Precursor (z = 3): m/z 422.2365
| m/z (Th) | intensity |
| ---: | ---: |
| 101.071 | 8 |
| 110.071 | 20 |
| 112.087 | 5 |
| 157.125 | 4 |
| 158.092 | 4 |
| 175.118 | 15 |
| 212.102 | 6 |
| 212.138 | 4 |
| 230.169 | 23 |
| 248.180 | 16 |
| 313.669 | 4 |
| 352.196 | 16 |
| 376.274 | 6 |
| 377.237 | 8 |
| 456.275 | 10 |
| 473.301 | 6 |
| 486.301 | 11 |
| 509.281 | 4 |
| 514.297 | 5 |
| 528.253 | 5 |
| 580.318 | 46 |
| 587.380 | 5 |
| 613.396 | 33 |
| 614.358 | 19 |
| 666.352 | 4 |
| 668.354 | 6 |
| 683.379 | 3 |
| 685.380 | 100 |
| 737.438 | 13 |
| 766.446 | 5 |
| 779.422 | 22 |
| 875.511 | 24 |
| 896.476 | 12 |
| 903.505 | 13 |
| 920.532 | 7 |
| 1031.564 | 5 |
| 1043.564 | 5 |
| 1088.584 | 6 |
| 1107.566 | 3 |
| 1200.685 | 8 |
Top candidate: (tmt)-SRPDPNPPR
Reliability: very high, 99%
Mods: a TMT 6/10/11-plex tag on the N-terminus
Molecular formula: C51[13C]4H90N17[15N]O16
Theoretical neutral mass: 1263.6887 Da
Precursor error: -0.8 ppm
Explained intensity: 48%
Bond coverage: 4 of 8
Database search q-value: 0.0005
From protein: RRM domain-containing protein (NEMVEDRAFT_v1g238031, A7RG78)
Measured neutral mass: 1263.688 Da
Fragment ions:
ion	m/z
y1	175.12
y5	580.32
b2	473.30
b4	685.38
b6	896.48
y1-NH3	158.09
y3-NH3	352.20
b2-NH3	456.28
b4-NH3	668.35
int PN	212.10
imm(R-NH3)	112.09
intact tag	230.17

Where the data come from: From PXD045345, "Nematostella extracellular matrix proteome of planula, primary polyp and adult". The sample derives from Nematostella vectensis. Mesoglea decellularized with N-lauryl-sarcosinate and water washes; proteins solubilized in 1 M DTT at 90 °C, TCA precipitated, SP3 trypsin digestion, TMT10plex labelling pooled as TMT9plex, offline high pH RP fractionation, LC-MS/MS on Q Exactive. The sample: material: decellularized mesoglea (extracellular matrix). Enzymatic digestion was performed using trypsin. Measured on Q Exactive.